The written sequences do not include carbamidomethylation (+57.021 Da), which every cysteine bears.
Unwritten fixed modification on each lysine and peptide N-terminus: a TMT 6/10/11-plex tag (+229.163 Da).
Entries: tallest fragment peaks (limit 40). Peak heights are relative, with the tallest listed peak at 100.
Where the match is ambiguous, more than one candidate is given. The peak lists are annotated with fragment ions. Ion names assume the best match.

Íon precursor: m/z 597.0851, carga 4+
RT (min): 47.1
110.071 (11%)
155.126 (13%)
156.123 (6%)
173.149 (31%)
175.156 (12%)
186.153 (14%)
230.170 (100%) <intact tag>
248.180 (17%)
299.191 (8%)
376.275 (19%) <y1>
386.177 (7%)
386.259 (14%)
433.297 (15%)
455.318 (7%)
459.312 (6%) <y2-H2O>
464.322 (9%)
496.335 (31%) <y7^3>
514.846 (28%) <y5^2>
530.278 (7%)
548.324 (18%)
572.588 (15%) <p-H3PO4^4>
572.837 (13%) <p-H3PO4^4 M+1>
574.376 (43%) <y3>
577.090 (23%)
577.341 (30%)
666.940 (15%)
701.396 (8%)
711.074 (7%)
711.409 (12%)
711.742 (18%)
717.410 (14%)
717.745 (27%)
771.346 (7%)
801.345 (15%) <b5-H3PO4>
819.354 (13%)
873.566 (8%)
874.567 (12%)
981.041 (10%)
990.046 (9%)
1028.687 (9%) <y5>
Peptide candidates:
1. S[+79.9663]EEEDTKPKPTK [possible, 55%]
2. SEEEDT[+79.9663]KPKPTK [unlikely, 10%]
Observed mass: 2384.311 Da

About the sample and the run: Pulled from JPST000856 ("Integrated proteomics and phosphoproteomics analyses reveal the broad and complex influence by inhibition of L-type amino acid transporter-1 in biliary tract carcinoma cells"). Sample organism: Homo sapiens. Sample conditions: strain: HuCCT1; material: biliary tract cancer cells; extract: IMAC phosphopeptide enrichment. The protease here was trypsin. Instrument of acquisition: Q Exactive.